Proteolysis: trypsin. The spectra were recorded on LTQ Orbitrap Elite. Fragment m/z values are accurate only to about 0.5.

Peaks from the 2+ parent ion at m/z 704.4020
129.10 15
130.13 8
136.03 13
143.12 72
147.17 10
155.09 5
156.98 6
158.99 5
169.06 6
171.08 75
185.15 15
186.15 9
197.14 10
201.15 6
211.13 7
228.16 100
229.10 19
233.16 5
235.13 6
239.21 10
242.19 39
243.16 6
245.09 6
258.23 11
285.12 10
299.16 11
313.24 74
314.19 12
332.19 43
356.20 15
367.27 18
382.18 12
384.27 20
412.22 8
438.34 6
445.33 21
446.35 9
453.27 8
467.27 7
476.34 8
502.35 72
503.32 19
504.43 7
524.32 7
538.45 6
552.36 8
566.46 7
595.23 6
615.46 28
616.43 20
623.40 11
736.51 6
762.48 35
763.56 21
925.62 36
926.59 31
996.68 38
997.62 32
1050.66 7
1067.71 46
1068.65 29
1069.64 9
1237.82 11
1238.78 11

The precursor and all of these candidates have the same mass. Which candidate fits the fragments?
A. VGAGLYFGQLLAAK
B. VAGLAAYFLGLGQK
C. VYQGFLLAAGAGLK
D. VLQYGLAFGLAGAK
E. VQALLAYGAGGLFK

VAGLAAYFLGLGQK, listed as B.

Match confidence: 99%
Peak assignments:
  129.10 y1-H2O
  136.03 imm Y
  143.12 a2
  147.17 y1
  171.08 b2
  211.13 b3-NH3
  228.16 b3
  258.23 y2-NH3
  313.24 a4
  332.19 y3
  384.27 a5
  412.22 b5
  445.33 y4
  446.35 y4 isotope
  502.35 y5
  503.32 y5 isotope
  615.46 y6
  762.48 y7
  763.56 y7 isotope
  925.62 y8
  996.68 y9
  1050.66 y10-NH3
  1067.71 y10
  1068.65 y10 isotope
  1237.82 y12